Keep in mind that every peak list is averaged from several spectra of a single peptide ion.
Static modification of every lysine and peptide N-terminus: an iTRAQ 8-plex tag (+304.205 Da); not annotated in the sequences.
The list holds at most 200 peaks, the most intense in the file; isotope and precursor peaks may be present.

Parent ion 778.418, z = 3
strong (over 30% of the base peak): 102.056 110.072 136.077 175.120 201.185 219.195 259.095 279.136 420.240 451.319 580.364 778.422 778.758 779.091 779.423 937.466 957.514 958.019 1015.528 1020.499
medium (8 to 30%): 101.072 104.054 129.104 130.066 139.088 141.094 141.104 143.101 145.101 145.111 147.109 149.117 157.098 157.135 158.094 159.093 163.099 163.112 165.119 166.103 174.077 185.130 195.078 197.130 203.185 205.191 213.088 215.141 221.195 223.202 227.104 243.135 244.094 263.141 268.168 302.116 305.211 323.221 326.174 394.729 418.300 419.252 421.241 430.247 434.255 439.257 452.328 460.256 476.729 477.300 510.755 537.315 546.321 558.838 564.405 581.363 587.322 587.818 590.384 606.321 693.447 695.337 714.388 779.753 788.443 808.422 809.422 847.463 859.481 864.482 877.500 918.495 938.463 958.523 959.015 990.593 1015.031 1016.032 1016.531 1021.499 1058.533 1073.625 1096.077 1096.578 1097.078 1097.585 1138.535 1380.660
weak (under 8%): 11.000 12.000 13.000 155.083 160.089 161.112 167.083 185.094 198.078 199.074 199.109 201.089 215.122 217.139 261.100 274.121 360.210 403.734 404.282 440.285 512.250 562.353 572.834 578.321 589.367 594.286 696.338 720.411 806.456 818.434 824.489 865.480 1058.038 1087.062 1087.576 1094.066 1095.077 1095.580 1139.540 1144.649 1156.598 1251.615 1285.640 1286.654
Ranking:
1. DWLQAIESVIREEGVER, 99%
Modified residues: only the fixed ones
Intensity explained: 34%
Backbone bonds with an ion: 8 of 16
Annotation:
101.072 immonium Q
102.056 immonium E
158.094 y_1-NH3
159.093 immonium W
175.120 y_1
305.211 intact tag
420.240 b_1
421.241 b_1 isotope
460.256 y_4
578.321 a_2
587.322 y_10++
587.818 y_10++ isotope
606.321 b_2
778.422 precursor+++
778.758 precursor+++ isotope
779.091 precursor+++ 2nd isotope
779.423 precursor+++ 3rd isotope
847.463 b_4
864.482 y_15++
918.495 b_5
957.514 y_16++
958.019 y_16++ isotope
958.523 y_16++ 2nd isotope
959.015 y_16++ 3rd isotope
1015.528 b_15++
1016.032 b_15++ isotope
1016.531 b_15++ 2nd isotope
1156.598 y_10-NH3
1285.640 y_11-NH3
1286.654 y_11-NH3 isotope

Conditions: The sample derives from Escherichia coli. Fragmentation by HCD.